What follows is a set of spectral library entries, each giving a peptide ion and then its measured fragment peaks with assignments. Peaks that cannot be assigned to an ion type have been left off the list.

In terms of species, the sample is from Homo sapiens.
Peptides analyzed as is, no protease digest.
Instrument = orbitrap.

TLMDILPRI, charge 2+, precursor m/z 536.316
86.0971 588 immonium L/I
104.0534 103 immonium M
132.1022 113 y1
187.1445 958 a2
197.1288 176 b2-H2O
211.1447 33 LP internal
215.1394 470 b2
229.1187 163 DI internal
247.0750 50 MD internal
360.1591 51 LMD internal
368.2291 48 y3-NH3
385.2560 240 y3
461.2076 48 b4
498.3405 238 y4
611.4249 410 y5
726.4520 577 y6
857.4922 999 y7
Probability correct: 99%

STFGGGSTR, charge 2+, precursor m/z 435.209
120.0810 643 immonium F
158.0925 18 y1-NH3
161.0924 165 a2
171.0768 46 b2-H2O
175.1193 63 y1
177.1027 34 FG-CO internal
189.0874 103 b2
205.0976 44 FG internal
259.1408 36 y2-NH3
276.1675 13 y2
318.1455 25 b3-H2O
341.1710 12 y7^2
346.1733 16 y3-NH3
363.1996 15 y3
403.1934 12 y4-NH3
420.2211 46 y4
460.2145 17 y5-NH3
477.2425 244 y5
516.2534 22 y6-H2O
517.2369 51 y6-NH3
534.2640 999 y6
663.3226 20 y7-H2O
664.3076 39 y7-NH3
681.3328 663 y7
Probability correct: 99%